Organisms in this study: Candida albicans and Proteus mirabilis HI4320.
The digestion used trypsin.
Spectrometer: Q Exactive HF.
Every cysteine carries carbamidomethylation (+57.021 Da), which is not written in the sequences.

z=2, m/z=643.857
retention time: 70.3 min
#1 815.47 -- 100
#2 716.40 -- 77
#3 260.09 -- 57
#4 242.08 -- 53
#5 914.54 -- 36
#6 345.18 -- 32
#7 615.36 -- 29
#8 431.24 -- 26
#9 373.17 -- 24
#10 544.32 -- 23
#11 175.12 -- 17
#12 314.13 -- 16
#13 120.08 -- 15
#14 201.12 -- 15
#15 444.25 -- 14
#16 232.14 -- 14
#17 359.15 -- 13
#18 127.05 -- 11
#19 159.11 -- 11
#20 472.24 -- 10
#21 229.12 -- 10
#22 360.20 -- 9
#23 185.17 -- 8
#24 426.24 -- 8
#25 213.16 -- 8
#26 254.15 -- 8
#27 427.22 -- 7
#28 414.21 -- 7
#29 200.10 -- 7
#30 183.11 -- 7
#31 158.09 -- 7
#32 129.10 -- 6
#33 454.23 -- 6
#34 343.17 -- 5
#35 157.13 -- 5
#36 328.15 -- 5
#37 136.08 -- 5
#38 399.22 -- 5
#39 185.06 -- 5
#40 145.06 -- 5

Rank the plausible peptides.
#1 GSDLVVTAIAQGR, 0.99

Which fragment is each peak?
[(127.05, "b2-H2O"), (145.06, "b2"), (158.09, "y1-NH3"), (175.12, "y1"), (183.11, "int(VT-H2O)"), (185.17, "int(LV-CO)"), (200.10, "int(AQ)"), (201.12, "int(VT)"), (213.16, "int(LV)"), (229.12, "int(DL)"), (232.14, "y2"), (242.08, "b3-H2O"), (260.09, "b3"), (343.17, "y3-NH3"), (345.18, "a4"), (360.20, "y3"), (373.17, "b4"), (414.21, "y4-NH3"), (431.24, "y4"), (444.25, "a5"), (454.23, "b5-H2O"), (472.24, "b5"), (544.32, "y5"), (615.36, "y6"), (716.40, "y7"), (815.47, "y8"), (914.54, "y9")]

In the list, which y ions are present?
y1, y2, y3, y4, y5, y6, y7, y8 and y9.

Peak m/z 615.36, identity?
m/z 615.36 corresponds to y6, i.e. the last 6 residues (AIAQGR), charge 1+.